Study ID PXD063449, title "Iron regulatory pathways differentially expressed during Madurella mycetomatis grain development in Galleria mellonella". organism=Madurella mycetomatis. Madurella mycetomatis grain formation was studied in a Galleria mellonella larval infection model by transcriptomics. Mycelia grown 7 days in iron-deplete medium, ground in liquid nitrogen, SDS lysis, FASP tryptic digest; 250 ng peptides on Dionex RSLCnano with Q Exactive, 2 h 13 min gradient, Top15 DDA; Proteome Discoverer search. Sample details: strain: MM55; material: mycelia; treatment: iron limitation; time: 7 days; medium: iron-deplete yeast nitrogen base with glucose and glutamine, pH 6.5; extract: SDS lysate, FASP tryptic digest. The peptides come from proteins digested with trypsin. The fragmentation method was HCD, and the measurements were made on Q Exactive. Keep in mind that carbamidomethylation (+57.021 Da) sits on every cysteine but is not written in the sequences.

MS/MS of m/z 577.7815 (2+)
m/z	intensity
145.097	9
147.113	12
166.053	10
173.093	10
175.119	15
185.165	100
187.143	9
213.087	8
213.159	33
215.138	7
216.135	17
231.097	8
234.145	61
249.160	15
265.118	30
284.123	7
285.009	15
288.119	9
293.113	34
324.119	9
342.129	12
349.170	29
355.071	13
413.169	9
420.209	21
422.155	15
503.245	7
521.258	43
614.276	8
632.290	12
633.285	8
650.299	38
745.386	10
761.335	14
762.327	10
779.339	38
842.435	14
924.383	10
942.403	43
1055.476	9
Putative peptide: VLYEETADSK
Match confidence: 0.99
Competing matches: none
Mass error: -1.6 ppm; Explained intensity: 76%; Backbone bonds with an ion: 8 of 9; Protein: 3-hydroxybutyryl-CoA dehydrogenase (MMYC01_208543, A0A175W2U3); Taxon: Madurella mycetomatis; Order taken from the database: V1-L2
Fragment matches:
TA-CO internal: 145.10
y1: 147.11
TA internal: 173.09
a2: 185.17
ET-H2O internal: 213.09
b2: 213.16
y2-H2O: 216.14
ET internal: 231.10
y2: 234.15
YE-CO internal: 265.12
TAD internal: 288.12
YE internal: 293.11
y3: 349.17
y4: 420.21
YEE internal: 422.16
y5-H2O: 503.25
y5: 521.26
y6-H2O: 632.29
y6: 650.30
y7-H2O: 761.34
y7: 779.34
y8: 942.40